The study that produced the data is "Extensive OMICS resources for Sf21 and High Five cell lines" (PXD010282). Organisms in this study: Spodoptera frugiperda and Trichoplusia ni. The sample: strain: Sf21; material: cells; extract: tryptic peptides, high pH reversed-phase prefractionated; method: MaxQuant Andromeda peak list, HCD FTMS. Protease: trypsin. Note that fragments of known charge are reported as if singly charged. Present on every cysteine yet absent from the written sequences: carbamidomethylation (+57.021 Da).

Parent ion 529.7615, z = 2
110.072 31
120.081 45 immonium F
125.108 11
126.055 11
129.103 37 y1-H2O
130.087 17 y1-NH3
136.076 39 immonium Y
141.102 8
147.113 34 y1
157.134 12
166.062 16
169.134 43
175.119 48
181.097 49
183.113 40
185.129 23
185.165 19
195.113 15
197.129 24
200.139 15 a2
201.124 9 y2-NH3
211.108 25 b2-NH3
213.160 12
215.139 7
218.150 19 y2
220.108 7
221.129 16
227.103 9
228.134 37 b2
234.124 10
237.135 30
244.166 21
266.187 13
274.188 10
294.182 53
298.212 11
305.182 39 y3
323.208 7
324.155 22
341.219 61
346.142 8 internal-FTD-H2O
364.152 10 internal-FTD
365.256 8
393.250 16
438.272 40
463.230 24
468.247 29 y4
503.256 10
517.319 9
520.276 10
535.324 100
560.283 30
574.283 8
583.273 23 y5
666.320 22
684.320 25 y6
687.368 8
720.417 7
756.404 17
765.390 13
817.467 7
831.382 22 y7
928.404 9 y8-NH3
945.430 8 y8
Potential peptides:
1. LNFTDYSAK	99%
Modifications: none
Formula: C48H71N11O16
Cleavages seen: 8 of 8
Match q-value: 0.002